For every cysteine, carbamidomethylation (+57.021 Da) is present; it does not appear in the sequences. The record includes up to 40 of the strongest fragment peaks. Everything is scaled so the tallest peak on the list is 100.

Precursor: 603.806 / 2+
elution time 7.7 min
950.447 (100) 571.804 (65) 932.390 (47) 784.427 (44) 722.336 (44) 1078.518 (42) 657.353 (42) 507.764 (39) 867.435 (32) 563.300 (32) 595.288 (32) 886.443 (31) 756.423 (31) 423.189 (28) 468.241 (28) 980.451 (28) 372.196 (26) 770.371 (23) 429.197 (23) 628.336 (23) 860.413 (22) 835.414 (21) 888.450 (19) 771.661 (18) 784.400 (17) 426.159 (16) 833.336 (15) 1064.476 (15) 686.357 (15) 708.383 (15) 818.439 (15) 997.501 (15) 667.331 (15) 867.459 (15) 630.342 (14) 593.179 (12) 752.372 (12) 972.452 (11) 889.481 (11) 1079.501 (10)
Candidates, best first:
1) KQDIEAVM[Oxidation]EK (prob. 0.98)
Molecular formula: C50H87N13O19S; Theoretical neutral mass: 1205.5962 Da; Matched intensity: 49%; Backbone bonds with an ion: 5 of 9; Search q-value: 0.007; Taxon: Mus musculus
Fragment matches:
423.189  y3
429.197  internal DIEA
468.241  b4-17
571.804  parent-64^2+
595.288  parent-17^2+
667.331  b6-18
722.336  y6
756.423  a7
784.427  b7
835.414  y7
867.459  b8-64
886.443  y8-64
950.447  y8
1078.518  y9

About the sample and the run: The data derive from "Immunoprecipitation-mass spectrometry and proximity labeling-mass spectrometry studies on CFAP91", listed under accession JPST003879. Material from Mus musculus was analysed. Anti-FLAG immunoprecipitation of testis lysates, or biotin proximity labelling (250 µM biotin, 16 h) of cauda epididymal sperm followed by streptavidin pull-down; nanoLC C18 reversed-phase coupled to a timsTOF Pro, Mascot/SwissProt search, Scaffold quantification. Conditions of this sample: method: nanoLC-MS/MS, timsTOF Pro. The protein sample was treated with trypsin for digestion.